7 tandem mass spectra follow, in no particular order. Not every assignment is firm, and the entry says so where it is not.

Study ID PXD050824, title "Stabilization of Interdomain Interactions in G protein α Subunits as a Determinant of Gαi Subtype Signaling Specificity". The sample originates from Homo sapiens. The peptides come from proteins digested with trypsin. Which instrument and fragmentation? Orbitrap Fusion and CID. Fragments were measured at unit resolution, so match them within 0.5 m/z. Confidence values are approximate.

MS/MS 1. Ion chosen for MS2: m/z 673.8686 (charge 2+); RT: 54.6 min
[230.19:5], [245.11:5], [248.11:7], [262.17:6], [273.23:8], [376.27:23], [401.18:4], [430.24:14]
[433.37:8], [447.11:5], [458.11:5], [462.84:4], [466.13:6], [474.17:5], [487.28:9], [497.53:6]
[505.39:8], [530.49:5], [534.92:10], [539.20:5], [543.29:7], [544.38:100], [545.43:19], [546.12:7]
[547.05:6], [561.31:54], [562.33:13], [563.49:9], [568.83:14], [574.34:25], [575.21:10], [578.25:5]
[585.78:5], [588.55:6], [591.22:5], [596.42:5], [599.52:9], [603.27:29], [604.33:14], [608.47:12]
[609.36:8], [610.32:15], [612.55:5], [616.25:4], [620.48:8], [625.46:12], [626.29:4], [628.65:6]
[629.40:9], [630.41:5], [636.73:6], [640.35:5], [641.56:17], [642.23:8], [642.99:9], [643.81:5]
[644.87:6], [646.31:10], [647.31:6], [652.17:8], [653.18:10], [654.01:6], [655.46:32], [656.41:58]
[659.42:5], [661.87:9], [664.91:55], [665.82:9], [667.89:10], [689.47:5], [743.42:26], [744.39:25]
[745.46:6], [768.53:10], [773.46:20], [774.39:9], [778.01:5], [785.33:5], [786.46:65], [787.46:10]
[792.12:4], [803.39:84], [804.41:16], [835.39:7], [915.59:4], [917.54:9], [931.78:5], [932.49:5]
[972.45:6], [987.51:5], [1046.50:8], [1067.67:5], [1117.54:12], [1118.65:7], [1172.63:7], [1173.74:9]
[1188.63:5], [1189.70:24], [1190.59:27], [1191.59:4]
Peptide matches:
  (tmt)-AEGSPN(deam)QGK(tmt) (confidence 98%)
Modifications: a TMT 6/10/11-plex tag on the N-terminus, deamidation on N6 and a TMT 6/10/11-plex tag on K9; Chemical formula: C51[13C]8H97N13[15N]2O20; Mass error: -1.3 ppm; Protein: Ribosome-binding protein 1 (RRBP1, Q9P2E9); Neutral mass: 1345.723 Da
What each peak is: 376.27 is y1 +K(tmt) | 433.37 is y2 +G | 561.31 is y3 +Q | 773.46 is y5 +PN(deam) | 917.54 is y7 +GS | 1046.50 is y8 +E | 430.24 is b2 +(tmt)-AE | 487.28 is b3 +G | 574.34 is b4 +S | 786.46 is b6 +PN(deam) | 544.38 is y3-NH3 | 659.42 is y4-NH3 | 273.23 is a1 | 664.91 is prec-H2O++ | 545.43 is y3-NH3 isotope | 562.33 is y3 isotope | 575.21 is b4 isotope | 774.39 is y5 isotope | 787.46 is b6 isotope

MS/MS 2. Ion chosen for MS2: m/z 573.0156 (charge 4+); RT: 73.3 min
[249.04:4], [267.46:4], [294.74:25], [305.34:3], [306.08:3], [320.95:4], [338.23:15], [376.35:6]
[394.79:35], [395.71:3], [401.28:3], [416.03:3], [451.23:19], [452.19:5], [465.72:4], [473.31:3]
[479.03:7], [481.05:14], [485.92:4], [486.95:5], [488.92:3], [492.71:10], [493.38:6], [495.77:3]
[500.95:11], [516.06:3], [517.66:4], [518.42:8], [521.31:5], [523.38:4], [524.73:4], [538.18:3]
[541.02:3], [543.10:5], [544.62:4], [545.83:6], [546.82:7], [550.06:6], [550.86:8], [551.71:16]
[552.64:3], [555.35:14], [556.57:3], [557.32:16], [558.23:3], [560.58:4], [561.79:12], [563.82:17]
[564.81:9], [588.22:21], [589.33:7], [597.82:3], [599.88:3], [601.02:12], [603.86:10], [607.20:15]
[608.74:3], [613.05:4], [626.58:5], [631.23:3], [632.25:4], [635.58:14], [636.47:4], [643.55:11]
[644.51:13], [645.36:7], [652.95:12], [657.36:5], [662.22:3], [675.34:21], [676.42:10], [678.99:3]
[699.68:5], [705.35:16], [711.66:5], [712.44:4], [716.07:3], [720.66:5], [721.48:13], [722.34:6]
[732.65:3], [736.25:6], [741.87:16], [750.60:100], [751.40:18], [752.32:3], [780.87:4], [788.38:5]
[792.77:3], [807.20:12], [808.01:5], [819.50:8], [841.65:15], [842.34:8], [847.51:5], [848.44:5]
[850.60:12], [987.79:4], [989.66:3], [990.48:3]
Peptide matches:
  (tmt)-QNC(cam)SQHESSPDISHFER picked at isotope +2 (confidence 99%)
Modifications: a TMT 6/10/11-plex tag on the N-terminus and carbamidomethylation on C3; Chemical formula: C91[13C]4H144N29[15N]O34S; Protein: Interleukin-6 receptor subunit beta (IL6ST, P40189); Neutral mass: 2288.033 Da (M+2 peak)
What each peak is: 451.23 is y3 +FER | 588.22 is y4 +H | 294.74 is y4++ | 675.34 is y5 +S | 338.23 is y5++ | 788.38 is y6 +I | 394.79 is y6++ | 500.95 is y8++ +PD | 481.05 is y12+++ | 632.25 is b3 +(tmt)-QNC(cam) | 847.51 is b5 +SQ | 492.71 is b6++ +H | 557.32 is b7++ +E | 601.02 is b8++ +S | 644.51 is b9++ +S | 750.60 is b11++ +PD | 807.20 is b12++ +I | 850.60 is b13++ +S | 452.19 is y3 isotope | 589.33 is y4 isotope | 676.42 is y5 isotope

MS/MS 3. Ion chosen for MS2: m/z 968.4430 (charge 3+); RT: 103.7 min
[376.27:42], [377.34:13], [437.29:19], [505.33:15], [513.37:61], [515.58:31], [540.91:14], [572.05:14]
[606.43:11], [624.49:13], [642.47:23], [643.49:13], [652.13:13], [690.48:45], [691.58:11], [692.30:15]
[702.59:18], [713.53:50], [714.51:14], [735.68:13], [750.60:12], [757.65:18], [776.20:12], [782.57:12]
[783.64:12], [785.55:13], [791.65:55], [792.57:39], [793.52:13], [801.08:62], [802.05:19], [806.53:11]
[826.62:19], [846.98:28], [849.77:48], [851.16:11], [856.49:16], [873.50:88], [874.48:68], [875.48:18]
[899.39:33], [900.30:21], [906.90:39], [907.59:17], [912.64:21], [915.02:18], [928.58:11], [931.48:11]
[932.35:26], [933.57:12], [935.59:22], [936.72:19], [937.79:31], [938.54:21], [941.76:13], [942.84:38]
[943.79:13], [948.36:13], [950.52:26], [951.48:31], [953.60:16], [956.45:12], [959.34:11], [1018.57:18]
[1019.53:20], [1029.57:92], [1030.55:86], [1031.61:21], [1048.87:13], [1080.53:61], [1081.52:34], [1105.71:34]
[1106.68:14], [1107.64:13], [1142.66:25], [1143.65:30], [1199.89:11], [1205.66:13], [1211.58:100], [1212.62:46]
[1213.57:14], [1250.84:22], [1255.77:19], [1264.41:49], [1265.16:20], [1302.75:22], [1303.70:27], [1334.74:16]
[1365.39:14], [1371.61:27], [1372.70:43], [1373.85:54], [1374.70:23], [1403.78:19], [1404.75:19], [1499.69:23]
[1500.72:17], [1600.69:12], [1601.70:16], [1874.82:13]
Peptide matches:
  (tmt)-FQGQTC(cam)EMC(cam)Q(deam)TC(cam)LGVC(cam)AEHK(tmt) (confidence 60%)
  (tmt)-FQGQTC(cam)EMC(cam)QTC(cam)LGVC(cam)AEHK(tmt) picked at isotope +1 (confidence 30%)
Protein: Integrin beta-1 (ITGB1, P05556); Neutral mass: 2902.307 Da
What each peak is for the leading candidate: 376.27 is y1 +K(tmt) | 513.37 is y2 +H | 642.47 is y3 +E | 713.53 is y4 +A | 873.50 is y5 +C(cam) | 437.29 is y5++ | 1029.57 is y7 +GV | 515.58 is y7++ | 1142.66 is y8 +L | 572.05 is y8++ | 1302.75 is y9 +C(cam) | 1403.78 is y10 +T | 702.59 is y10++ | 846.98 is y12++ +C(cam)Q(deam) | 912.64 is y13++ +M | 505.33 is b2 +(tmt)-FQ | 690.48 is b4 +GQ | 951.48 is b6 +TC(cam) | 1080.53 is b7 +E | 1211.58 is b8 +M | 1371.61 is b9 +C(cam) | 1601.70 is b11 +Q(deam)T | 1874.82 is b13 +C(cam)L | 937.79 is b13++ | 856.49 is y5-NH3 | 1264.41 is y19++ or b19++ | 691.58 is b4 isotope | 714.51 is y4 isotope | 1081.52 is b7 isotope | 1212.62 is b8 isotope | 1404.75 is y10 isotope

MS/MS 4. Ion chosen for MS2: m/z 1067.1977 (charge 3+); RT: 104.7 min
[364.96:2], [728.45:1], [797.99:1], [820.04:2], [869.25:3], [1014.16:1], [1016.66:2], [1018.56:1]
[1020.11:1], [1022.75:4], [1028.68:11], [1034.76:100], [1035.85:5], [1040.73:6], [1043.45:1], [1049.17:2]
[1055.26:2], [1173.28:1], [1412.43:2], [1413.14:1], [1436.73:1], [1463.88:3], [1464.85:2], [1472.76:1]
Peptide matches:
  (tmt)-VTGTEGSSSTLVDYTSTSSTGGS(ph)PVRK(tmt) (confidence 35%)
  (tmt)-VTGTEGSSSTLVDYTSTSS(ph)TGGSPVRK(tmt) (confidence 5%)
  (tmt)-VTGTEGSSSTLVDYTSTS(ph)STGGSPVRK(tmt) (confidence 5%)
  (tmt)-VTGTEGSSSTLVDYTS(ph)TSSTGGSPVRK(tmt) (confidence 5%)
  something else (confidence 50%)
Neutral mass: 3198.571 Da
What each peak is for the leading candidate: 364.96 is y4++ | 869.25 is y14++ | 1463.88 is b13 | 1034.76 is prec-H3PO4+++ | 1464.85 is b13 isotope

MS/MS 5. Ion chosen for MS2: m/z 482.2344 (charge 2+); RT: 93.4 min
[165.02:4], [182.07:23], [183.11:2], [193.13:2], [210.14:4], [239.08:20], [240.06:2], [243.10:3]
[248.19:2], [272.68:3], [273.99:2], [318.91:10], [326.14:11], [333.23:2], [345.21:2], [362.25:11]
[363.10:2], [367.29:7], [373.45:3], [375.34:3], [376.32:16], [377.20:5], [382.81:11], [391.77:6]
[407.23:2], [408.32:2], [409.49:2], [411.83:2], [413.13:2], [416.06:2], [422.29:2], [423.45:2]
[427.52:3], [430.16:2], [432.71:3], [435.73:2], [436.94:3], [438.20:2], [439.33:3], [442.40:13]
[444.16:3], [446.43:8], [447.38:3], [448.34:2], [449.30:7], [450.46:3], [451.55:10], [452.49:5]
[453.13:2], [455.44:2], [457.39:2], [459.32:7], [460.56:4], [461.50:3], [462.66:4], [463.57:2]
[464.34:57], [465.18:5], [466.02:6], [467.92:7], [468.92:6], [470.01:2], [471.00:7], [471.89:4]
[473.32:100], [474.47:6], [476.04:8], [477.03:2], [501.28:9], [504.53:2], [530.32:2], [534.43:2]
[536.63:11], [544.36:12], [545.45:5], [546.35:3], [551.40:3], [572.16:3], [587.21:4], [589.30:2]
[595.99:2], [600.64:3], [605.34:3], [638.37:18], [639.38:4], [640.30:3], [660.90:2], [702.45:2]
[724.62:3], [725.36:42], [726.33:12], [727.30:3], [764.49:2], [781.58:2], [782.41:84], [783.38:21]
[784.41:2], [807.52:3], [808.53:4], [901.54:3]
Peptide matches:
  (tmt)-FSSSSGY (confidence 98%)
Modifications: a TMT 6/10/11-plex tag on the N-terminus; Chemical formula: C40[13C]4H63N8[15N]O15; Mass error: -0.6 ppm; Protein: Keratin, type I cytoskeletal 9 (KRT9, P35527); Neutral mass: 962.454 Da; Cleavage: one end was not made by the enzyme
What each peak is: 182.07 is y1 +Y | 239.08 is y2 +G | 326.14 is y3 +S | 413.13 is y4 +S | 587.21 is y6 +SS | 464.34 is b2 +(tmt)-FS | 551.40 is b3 +S | 638.37 is b4 +S | 725.36 is b5 +S | 782.41 is b6 +G | 473.32 is prec-H2O++ | 465.18 is b2 isotope | 639.38 is b4 isotope | 726.33 is b5 isotope | 783.38 is b6 isotope

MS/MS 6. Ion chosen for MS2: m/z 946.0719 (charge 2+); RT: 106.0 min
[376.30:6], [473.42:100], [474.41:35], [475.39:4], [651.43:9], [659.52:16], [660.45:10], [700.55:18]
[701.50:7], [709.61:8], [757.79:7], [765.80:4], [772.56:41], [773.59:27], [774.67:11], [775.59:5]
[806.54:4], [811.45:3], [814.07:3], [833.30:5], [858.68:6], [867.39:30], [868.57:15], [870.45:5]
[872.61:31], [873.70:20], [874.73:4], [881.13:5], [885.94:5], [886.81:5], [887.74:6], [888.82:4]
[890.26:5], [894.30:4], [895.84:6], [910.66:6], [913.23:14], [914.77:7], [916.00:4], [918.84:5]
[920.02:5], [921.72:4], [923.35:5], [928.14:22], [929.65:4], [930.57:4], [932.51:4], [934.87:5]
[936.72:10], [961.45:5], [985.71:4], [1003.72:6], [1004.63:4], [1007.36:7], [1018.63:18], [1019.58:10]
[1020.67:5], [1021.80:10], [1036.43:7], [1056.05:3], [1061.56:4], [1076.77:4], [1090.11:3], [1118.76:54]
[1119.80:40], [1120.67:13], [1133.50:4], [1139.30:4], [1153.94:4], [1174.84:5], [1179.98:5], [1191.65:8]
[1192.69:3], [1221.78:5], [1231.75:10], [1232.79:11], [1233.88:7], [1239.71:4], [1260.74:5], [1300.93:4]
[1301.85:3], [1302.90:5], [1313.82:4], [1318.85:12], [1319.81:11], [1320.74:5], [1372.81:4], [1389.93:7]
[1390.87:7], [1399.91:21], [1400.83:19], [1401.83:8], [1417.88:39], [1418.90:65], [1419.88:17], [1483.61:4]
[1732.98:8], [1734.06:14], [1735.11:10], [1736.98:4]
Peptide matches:
  (tmt)-IK(tmt)GDMDISVPK(tmt) picked at isotope +1 (confidence 99%)
Modifications: a TMT 6/10/11-plex tag on the N-terminus, a TMT 6/10/11-plex tag on K2 and a TMT 6/10/11-plex tag on K11; Chemical formula: C76[13C]12H151N16[15N]3O23S; Protein: Neuroblast differentiation-associated protein AHNAK (AHNAK, Q09666); Neutral mass: 1890.129 Da (M+1 peak)
What each peak is: 376.30 is y1 +K(tmt) | 473.42 is y2 +P | 659.52 is y4 +SV | 772.56 is y5 +I | 887.74 is y6 +D | 1018.63 is y7 +M | 700.55 is b2 +(tmt)-IK(tmt) | 872.61 is b4 +GD | 1003.72 is b5 +M | 1118.76 is b6 +D | 1231.75 is b7 +I | 1318.85 is b8 +S | 1417.88 is b9 +V | 985.71 is b5-H2O | 1399.91 is b9-H2O | 936.72 is prec-H2O++ | 474.41 is y2 isotope | 701.50 is b2 isotope | 873.70 is b4 isotope | 888.82 is y6 isotope | 1004.63 is b5 isotope | 1019.58 is y7 isotope | 1119.80 is b6 isotope | 1319.81 is b8 isotope

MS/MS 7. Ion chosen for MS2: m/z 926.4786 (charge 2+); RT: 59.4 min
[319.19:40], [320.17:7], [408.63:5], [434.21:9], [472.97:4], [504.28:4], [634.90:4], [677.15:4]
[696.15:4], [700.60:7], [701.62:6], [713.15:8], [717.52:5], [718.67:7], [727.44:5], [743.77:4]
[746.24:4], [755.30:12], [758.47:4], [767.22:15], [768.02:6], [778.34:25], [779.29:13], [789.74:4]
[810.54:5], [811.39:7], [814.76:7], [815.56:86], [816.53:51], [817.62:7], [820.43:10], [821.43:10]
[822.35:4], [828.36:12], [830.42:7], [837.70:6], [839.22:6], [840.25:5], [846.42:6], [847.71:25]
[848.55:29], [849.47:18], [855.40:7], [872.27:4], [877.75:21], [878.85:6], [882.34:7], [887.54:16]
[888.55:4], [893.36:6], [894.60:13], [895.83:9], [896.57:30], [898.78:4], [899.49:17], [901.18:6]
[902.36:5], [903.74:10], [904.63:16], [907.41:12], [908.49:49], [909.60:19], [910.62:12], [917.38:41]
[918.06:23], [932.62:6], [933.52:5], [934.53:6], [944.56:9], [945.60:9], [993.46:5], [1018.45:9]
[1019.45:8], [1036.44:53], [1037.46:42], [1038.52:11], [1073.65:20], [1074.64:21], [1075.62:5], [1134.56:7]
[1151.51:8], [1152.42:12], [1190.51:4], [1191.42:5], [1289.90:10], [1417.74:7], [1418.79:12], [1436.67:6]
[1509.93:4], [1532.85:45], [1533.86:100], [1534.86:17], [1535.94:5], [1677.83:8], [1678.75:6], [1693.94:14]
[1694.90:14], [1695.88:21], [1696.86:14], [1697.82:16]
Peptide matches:
  (tmt)-LK(tmt)DEETNEDSGR picked at isotope +1 (confidence 99%)
Modifications: a TMT 6/10/11-plex tag on the N-terminus and a TMT 6/10/11-plex tag on K2; Chemical formula: C70[13C]8H129N19[15N]2O30; Protein: Erbin (ERBIN, Q96RT1); Neutral mass: 1850.943 Da (M+1 peak)
What each peak is: 319.19 is y3 +SGR | 434.21 is y4 +D | 778.34 is y7 +TNE | 907.41 is y8 +E | 1036.44 is y9 +E | 1151.51 is y10 +D | 700.60 is b2 +(tmt)-LK(tmt) | 815.56 is b3 +D | 944.56 is b4 +E | 1073.65 is b5 +E | 1417.74 is b8 +TNE | 1532.85 is b9 +D | 1018.45 is y9-H2O | 917.38 is prec-H2O++ | 779.29 is y7 isotope | 816.53 is b3 isotope | 1037.46 is y9 isotope